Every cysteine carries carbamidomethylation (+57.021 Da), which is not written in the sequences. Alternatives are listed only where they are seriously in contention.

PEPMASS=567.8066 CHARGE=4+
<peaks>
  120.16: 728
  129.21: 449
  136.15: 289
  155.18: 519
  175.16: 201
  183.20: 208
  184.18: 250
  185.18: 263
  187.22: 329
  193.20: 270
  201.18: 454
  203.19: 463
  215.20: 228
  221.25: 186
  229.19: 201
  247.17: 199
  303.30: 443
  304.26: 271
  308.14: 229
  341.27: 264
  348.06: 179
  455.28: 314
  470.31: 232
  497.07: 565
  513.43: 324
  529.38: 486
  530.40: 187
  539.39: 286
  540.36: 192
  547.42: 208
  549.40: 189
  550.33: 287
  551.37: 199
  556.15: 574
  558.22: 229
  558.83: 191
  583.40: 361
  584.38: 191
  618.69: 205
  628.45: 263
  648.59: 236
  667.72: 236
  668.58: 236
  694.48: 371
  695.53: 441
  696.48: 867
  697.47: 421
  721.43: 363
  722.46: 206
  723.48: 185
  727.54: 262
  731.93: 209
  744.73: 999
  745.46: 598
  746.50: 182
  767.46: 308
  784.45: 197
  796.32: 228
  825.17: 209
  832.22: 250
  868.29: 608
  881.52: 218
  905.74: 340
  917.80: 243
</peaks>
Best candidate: VMDLFTVKPIDQNALIEHGK
Confidence: 99%
Other possibilities: nothing close
Mods: none; Monoisotopic mass: 2267.1984 Da; Backbone bonds with an ion: 9 of 19; Protein's organism: Exaiptasia diaphana; Stretches of unproven order: V1-L4, T6-V7, K8-Q12, H18-K20
Matched peaks:
imm. F: 120.16
y1-H2O: 129.21
a2: 203.19
y3: 341.27
y4: 470.31
y5: 583.40
b12++: 694.48
y6: 696.48
y6 isotope: 697.47
y13++: 731.93
y7: 767.46
y15++: 832.22
y8: 881.52
y16++: 905.74

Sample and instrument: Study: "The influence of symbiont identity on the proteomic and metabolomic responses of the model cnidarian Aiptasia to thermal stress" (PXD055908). The sample derives from Exaiptasia diaphana. Conditions of this sample: material: host tissue fraction (symbionts removed). The peptides result from digestion with trypsin. Which instrument and fragmentation? Orbitrap Fusion Lumos and HCD. Expect fragment mass errors of up to 0.5 m/z.